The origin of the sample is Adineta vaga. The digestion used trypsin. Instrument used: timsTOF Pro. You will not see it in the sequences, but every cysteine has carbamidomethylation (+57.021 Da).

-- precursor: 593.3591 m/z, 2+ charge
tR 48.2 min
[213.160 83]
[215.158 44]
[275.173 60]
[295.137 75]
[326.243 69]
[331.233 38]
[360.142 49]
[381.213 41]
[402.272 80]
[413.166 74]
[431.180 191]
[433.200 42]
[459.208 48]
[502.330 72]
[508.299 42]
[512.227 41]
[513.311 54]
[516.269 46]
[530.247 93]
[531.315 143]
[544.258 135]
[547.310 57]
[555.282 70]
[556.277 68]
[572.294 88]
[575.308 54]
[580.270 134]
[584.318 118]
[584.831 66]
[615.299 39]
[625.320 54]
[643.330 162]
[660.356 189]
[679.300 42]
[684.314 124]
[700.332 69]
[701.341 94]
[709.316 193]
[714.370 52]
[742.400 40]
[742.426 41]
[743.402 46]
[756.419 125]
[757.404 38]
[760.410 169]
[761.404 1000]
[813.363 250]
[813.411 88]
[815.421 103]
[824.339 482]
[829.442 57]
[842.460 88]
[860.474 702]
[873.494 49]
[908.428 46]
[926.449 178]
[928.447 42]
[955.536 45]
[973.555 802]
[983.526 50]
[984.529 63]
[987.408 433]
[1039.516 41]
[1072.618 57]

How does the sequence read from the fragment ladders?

The precursor ion (m/z 593.3591, charge 2+) has a neutral mass of 1184.704 Da.

The y-ion series, read from the C-terminus, with a start of 19.018 (water plus a proton):
y 331.233: +312.215 = possibly R + R
y 402.272: +71.039 = A
y 531.315: +129.043 = E
y 660.356: +129.041 = E
y 761.404: +101.048 = T
y 860.474: +99.070 = V
y 973.555: +113.081 = L/I
y 1072.618: +99.063 = V
Subtracting the last y ion from MH+: 113.09 = L/I

b series read N-terminus first; origin at a proton (1.007):
b2 213.160: +212.153 = a gap that fits L/I + V (order open)
b3 326.243: +113.083 = L/I

These steps get as far as LVLVTEEA<312.215>, leaving the gaps open. Leu and Ile weigh the same, so both are written L.

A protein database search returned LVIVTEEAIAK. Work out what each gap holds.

IAK weighs 312.216, for the gap of 312.215.
Peptide mass: 1184.702 Da (calculated).

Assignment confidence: very strong
Peak annotations:
- 331.233: y3
- 402.272: y4
- 531.315: y5
- 660.356: y6
- 761.404: y7
- 860.474: y8
- 973.555: y9
- 1072.618: y10
- 213.160: b2
- 326.243: b3
- 643.330: y6-NH3
- 743.402: y7-H2O
- 842.460: y8-H2O
- 360.142: internal TEE
- 431.180: internal TEEA
- 459.208: internal VTEE